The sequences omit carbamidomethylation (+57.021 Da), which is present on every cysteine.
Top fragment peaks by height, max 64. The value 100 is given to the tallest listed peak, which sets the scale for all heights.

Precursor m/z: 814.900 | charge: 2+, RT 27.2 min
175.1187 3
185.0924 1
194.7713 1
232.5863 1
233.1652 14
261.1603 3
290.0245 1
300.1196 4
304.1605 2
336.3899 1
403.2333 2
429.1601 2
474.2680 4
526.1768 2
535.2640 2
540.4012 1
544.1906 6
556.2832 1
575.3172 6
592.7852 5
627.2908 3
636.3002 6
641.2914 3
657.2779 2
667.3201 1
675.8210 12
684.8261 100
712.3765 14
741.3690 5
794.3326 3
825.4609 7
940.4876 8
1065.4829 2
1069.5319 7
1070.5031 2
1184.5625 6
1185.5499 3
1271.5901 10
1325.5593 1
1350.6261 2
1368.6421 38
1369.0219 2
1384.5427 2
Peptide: FLPSDEDIHTAVER
How sure: near certain
Could also be: none found
Mods: none; Formula: C71H109N19O25; Calculated monoisotopic mass: 1627.7842 Da; Bonds covered: 13 of 13; Taxon: Ferrimicrobium acidiphilum; Order not shown by the fragments: none
Ion assignments: 684.8261: y_12++, 1368.6421: y_12, 233.1652: a_2, 712.3765: y_6, 675.8210: y_12-H2O++, 1271.5901: y_11, 940.4876: y_8, 825.4609: y_7, 1069.5319: y_9, 544.1906: PSDED internal, 1184.5625: y_10, 575.3172: y_5, 636.3002: y_11++, 741.3690: y_13++, 592.7852: y_10++, 474.2680: y_4, 300.1196: PSD internal, 261.1603: b_2, 627.2908: y_11-H2O++, 175.1187: y_1, 304.1605: y_2, 657.2779: PSDEDI internal, 429.1601: PSDE internal, 403.2333: y_3, 1350.6261: y_12-H2O, 535.2640: y_9++, 185.0924: PS internal

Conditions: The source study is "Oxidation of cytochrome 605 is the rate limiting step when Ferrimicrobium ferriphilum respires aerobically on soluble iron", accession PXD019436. The sample derives from Ferrimicrobium acidiphilum DSM 19497. Sample conditions: strain: DSM 19497; material: cells. The protease used was trypsin. Instrument: Orbitrap Fusion, HCD.